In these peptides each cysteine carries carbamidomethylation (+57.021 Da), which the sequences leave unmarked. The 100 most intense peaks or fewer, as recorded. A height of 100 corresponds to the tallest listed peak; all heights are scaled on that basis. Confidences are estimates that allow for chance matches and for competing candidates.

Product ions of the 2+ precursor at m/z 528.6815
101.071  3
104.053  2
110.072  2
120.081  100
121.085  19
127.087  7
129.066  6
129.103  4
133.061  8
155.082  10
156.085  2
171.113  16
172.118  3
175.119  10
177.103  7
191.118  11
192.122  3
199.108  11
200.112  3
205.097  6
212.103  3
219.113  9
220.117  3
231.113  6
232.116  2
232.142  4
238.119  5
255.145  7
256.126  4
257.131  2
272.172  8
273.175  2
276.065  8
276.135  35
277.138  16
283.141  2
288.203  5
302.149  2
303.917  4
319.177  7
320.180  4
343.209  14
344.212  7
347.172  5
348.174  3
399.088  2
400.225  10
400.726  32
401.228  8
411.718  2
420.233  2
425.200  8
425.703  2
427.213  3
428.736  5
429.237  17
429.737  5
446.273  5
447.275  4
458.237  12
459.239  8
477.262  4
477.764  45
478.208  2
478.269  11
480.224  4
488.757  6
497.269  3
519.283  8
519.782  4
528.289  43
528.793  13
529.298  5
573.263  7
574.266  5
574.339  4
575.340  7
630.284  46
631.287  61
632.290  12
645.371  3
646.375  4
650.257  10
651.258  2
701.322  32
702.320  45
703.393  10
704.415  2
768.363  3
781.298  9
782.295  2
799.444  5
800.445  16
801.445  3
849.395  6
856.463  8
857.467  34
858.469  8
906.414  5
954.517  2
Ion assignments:
104.053,M immonium
175.119,y1
232.142,y2
276.065,b2
478.208,y4
650.257,y6
651.258,y6 iso1
781.298,y7
782.295,y7 iso1
Proposed peptides: {"DCMGDMDGR": "fairly confident"}
Theoretical neutral mass: 1055.3471 Da
Precursor mass error: +1.3 ppm
Explained intensity: 5%
Backbone bonds with an ion: 5 of 8
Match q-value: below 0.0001
Protein match: ADP-ribosylhydrolase ARH1 (Adprh, P54923)
Protein's organism: Mus musculus
Further peaks fit a co-eluting peptide: TPGPGAQSALR (2+, m/z 527.79): b2 199.108, y2 288.203, y4 446.273, y6 645.371, y8 799.444, y9 856.463

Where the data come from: The sample was prepared from Mus musculus. Proteolytic enzyme: trypsin. Instrument and fragmentation method: Q Exactive HF-X, HCD.